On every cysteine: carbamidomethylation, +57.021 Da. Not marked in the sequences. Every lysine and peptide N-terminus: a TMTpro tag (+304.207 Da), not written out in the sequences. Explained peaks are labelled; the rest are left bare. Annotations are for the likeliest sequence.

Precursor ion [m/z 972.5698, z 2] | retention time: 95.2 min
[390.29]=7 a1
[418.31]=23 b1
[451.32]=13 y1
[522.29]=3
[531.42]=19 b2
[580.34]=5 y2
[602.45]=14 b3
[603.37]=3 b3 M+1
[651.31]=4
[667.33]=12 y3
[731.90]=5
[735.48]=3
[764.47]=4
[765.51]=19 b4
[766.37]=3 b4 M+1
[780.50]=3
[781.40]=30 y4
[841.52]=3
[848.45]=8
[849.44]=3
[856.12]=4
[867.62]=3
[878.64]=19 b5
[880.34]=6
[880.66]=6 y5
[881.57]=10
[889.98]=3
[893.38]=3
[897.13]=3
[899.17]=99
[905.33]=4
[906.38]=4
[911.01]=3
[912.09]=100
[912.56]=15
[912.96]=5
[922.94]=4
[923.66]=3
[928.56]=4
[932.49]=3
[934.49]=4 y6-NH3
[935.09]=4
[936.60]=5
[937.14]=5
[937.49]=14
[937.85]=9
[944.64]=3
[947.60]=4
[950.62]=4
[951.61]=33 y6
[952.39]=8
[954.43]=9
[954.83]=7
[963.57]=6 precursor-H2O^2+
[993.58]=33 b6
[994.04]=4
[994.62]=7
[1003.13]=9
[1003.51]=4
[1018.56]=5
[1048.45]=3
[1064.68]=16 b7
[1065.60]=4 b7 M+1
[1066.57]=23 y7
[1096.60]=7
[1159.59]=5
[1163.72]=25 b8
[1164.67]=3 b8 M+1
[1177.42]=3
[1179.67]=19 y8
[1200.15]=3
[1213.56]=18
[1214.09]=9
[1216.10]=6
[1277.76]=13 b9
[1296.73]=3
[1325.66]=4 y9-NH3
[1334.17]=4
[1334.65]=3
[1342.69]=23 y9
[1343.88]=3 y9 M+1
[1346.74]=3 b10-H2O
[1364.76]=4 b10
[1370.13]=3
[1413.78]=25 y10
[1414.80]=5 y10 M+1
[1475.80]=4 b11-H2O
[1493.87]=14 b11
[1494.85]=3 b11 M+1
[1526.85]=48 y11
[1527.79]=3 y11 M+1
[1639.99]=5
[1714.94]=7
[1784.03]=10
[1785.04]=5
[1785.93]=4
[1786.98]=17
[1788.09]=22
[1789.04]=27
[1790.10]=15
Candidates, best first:
1. IIAYLDAVNSEK, probability 0.99
Mods: only the fixed ones | Molecular formula: C76[13C]14H148N16[15N]4O26 | Monoisotopic mass: 1943.1225 Da | Intensity explained: 45% | Taxon: Streptomyces formicae | Observed mass: 1943.125 Da | Order taken from the database: none

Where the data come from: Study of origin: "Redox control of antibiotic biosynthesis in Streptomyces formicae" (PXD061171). Species: Streptomyces formicae. For digestion, trypsin was used. Instrument used: Orbitrap Eclipse. Fragmentation used: CID. MS2 resolution: low (0.5 m/z tolerance).